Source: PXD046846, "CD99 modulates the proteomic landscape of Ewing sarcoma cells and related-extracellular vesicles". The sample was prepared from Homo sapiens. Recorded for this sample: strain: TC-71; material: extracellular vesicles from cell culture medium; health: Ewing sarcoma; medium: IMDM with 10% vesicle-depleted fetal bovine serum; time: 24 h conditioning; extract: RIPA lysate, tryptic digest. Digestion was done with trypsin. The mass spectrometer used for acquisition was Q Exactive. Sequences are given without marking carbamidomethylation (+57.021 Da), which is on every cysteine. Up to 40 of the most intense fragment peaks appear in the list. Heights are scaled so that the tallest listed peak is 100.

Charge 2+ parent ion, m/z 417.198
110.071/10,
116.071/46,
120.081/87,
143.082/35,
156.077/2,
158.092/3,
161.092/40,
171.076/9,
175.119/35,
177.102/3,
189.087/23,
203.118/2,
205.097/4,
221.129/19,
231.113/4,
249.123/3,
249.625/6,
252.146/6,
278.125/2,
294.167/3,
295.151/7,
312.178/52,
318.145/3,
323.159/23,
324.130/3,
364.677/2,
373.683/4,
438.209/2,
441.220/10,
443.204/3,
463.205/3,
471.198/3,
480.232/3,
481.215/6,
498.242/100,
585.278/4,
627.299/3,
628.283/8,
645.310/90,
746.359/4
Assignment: STFGEHR - 0.99
Mods: none; Chemical formula: C35H52N12O12; Calculated mass: 832.3828 Da; Bond coverage: 6 of 6; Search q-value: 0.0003; Protein match: Alpha-2-macroglobulin (A2M, Q7SIH1); Location: 1063-1069; Precursor neutral mass: 832.381 Da; Specificity: one end was not made by the enzyme; Order not shown by the fragments: none
Fragment matches:
110.071/10 (immonium H),
116.071/46 (?),
120.081/87 (immonium F),
143.082/35 (?),
156.077/2 (?),
158.092/3 (y_1-NH3),
161.092/40 (a_2),
171.076/9 (b_2-H2O),
175.119/35 (y_1),
177.102/3 (int(FG-CO)),
189.087/23 (b_2),
203.118/2 (?),
205.097/4 (int(FG)),
221.129/19 (int(TF-CO)),
231.113/4 (int(TF-H2O)),
249.123/3 (int(TF)),
249.625/6 (y_4(2+)),
252.146/6 (?),
278.125/2 (?),
294.167/3 (y_2-H2O),
295.151/7 (y_2-NH3),
312.178/52 (y_2),
318.145/3 (b_3-H2O),
323.159/23 (y_5(2+)),
324.130/3 (int(GEH)),
364.677/2 (y_6-H2O(2+)),
373.683/4 (y_6(2+)),
438.209/2 (?),
441.220/10 (y_3),
443.204/3 (?),
463.205/3 (?),
471.198/3 (int(FGEH)),
480.232/3 (y_4-H2O),
481.215/6 (y_4-NH3),
498.242/100 (y_4),
585.278/4 (?),
627.299/3 (y_5-H2O),
628.283/8 (y_5-NH3),
645.310/90 (y_5),
746.359/4 (y_6)